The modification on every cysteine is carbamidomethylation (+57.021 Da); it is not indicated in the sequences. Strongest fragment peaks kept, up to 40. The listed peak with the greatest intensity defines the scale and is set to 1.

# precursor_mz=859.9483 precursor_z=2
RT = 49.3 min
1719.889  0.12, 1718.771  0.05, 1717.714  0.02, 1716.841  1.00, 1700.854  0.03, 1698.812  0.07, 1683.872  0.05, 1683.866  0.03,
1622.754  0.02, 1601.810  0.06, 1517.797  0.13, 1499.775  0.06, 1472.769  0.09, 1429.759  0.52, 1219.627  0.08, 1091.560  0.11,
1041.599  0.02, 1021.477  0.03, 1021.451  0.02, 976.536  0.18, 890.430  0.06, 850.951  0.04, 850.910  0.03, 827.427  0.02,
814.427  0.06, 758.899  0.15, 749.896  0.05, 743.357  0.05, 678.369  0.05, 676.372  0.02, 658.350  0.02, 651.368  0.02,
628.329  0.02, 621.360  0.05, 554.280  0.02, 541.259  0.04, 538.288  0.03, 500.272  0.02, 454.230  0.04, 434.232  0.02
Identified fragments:
* 538.288 = y4
* 651.368 = y5
* 976.536 = y8
* 1091.560 = y9
* 1219.627 = y10
* 1429.759 = y12
* 758.899 = y13++
* 500.272 = b5
* 628.329 = b6
* 743.357 = b7
* 1499.775 = y13-NH3
* 749.896 = y13-H2O++
* 454.230 = int. PIQD
* 554.280 = int. PEVLD
Likeliest peptide: TTSPIQDPEVLDYLK, 0.99
PTMs: none | Chemical formula: C77H123N17O27 | Calculated mass: 1717.8774 Da | Mass error: +2.7 ppm | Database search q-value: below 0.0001 | Measured neutral mass: 1717.882 Da

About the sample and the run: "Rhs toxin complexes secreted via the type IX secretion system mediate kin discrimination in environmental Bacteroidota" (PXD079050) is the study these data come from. Sample species: Chryseobacterium nematophagum. Sample conditions: material: culture supernatant (secreted proteins); time: overnight culture; extract: TCA precipitation. Protease: trypsin. Mass spectrometer: timsTOF HT.